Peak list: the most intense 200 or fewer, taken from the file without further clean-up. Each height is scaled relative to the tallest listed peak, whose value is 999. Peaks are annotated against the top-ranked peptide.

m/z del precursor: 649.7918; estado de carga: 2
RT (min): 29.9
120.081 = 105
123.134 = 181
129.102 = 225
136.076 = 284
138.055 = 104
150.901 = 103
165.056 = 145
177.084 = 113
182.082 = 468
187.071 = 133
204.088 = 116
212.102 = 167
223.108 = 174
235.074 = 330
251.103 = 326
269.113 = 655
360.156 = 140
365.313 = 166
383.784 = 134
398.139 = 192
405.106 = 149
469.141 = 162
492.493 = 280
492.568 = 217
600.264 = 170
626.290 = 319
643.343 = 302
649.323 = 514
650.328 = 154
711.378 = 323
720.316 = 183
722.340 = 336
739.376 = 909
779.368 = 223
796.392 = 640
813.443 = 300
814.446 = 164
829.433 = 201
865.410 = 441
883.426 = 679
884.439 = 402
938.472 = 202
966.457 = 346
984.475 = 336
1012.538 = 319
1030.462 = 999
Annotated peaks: {"136.076": "immonium Y", "182.082": "y1", "212.102": "b2", "235.074": "internal SM[+15.9949]", "251.103": "y2-H2O", "269.113": "y2", "398.139": "y3-H2O", "626.290": "b5", "711.378": "a6", "722.340": "b6-NH3", "739.376": "b6", "779.368": "b7-NH3", "796.392": "b7", "865.410": "b8-H2O", "883.426": "b8", "966.457": "b9-CH4SO", "1030.462": "b9"}
Top hit: NPERELGSM[+15.9949]SY (confidence 99%)
Modified residues: oxidation on M9
Error: +6.3 ppm
Bond coverage: 7 of 10
Order not fixed by the main ion series: N1-P2, E3-E5

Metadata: Species of origin: Homo sapiens. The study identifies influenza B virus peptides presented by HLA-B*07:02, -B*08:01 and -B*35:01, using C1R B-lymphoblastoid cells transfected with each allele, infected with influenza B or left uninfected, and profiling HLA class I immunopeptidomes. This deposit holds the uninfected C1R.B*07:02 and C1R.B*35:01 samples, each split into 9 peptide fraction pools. Conditions of this sample: strain: C1R.B*35:01; material: B-lymphoblastoid cells; genotype: transfected with HLA-B*35:01; treatment: uninfected; extract: HLA class I peptides immunopurified with W6/32 antibody; fraction: pool 5. The peptides were analyzed without enzymatic digestion. Tandem mass spectra were obtained on Q Exactive.